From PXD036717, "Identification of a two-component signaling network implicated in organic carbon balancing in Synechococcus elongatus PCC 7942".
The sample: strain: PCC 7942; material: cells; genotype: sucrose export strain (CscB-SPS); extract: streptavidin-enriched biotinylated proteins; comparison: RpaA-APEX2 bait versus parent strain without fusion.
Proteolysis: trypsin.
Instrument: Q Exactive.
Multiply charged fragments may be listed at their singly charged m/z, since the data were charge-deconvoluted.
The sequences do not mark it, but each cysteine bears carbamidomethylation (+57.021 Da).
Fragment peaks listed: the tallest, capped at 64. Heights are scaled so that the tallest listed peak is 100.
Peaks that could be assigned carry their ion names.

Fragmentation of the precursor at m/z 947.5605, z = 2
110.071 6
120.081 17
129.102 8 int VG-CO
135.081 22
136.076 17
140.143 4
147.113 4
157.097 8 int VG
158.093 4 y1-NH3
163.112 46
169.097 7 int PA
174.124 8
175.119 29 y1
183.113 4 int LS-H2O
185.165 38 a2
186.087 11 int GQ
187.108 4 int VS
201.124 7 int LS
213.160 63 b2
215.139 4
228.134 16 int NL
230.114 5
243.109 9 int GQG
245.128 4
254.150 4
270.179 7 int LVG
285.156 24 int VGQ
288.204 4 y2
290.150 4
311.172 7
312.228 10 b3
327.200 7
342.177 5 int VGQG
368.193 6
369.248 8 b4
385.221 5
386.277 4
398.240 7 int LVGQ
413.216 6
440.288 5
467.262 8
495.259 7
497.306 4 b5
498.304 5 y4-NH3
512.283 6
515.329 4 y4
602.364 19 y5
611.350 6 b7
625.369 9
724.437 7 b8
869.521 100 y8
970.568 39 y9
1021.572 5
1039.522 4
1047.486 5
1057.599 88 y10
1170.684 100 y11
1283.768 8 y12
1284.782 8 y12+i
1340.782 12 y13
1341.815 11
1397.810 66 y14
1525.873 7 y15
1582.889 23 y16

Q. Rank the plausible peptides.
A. VLVGQGGILSTPAVSNLIR, 99%

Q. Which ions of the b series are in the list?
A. b2, b3, b4, b5, b7 and b8.